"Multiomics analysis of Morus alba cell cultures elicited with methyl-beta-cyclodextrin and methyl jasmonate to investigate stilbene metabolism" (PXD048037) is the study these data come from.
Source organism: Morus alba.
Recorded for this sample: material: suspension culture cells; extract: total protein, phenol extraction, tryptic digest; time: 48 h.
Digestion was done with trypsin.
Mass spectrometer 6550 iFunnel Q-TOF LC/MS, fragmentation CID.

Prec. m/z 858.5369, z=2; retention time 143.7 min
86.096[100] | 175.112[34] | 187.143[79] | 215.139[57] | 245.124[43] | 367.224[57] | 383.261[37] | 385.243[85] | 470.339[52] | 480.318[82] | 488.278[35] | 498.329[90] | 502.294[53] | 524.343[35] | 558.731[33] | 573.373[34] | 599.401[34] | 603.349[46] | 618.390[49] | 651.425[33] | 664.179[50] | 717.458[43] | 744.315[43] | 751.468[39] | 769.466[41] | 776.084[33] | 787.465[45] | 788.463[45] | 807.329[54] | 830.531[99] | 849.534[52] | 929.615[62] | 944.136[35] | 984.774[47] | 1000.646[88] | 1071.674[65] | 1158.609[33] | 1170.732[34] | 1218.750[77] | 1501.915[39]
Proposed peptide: TLLGLFAAVIVATVISK - confident
Formula: C82H142N18O21 | Error: -0.3 ppm | Intensity explained: 59% | Backbone bonds with an ion: 9 of 16 | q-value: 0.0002 | Source protein: Trans-cinnamate 4-monooxygenase (C4H, A0A068C5K8)
Fragment annotation:
86.10: L/I immonium
187.14: a2
215.14: b2
385.24: b4
480.32: b5-H2O
498.33: b5
618.39: y6
717.46: y7
751.47: y15++
769.47: b8-H2O
787.47: b8
788.46: b8 iso1
830.53: y8
849.53: prec-H2O++
929.62: y9
1000.65: y10
1071.67: y11
1218.75: y12
1501.92: y15